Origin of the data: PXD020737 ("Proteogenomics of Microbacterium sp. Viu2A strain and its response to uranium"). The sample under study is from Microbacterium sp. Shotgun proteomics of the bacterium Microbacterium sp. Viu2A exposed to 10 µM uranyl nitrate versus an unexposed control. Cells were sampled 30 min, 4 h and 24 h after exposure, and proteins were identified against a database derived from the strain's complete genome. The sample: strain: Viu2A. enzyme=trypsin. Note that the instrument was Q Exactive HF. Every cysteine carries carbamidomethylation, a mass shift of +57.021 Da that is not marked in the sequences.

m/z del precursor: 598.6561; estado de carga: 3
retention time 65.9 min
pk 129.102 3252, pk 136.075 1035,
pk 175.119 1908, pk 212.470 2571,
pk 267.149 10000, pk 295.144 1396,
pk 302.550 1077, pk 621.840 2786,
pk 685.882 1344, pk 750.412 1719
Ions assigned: {"175.12": "y1", "621.84": "y11(2+)", "750.41": "y13(2+)", "295.14": "b2", "267.15": "a2"}
Matches:
* FFEKGDRPLEIVSTR: fairly confident, 90%
Molecular formula: C81H128N22O24
Share of listed intensity explained: 66%
Precursor neutral mass: 1792.946 Da
Stretches of unproven order: E3-K4, G5-T14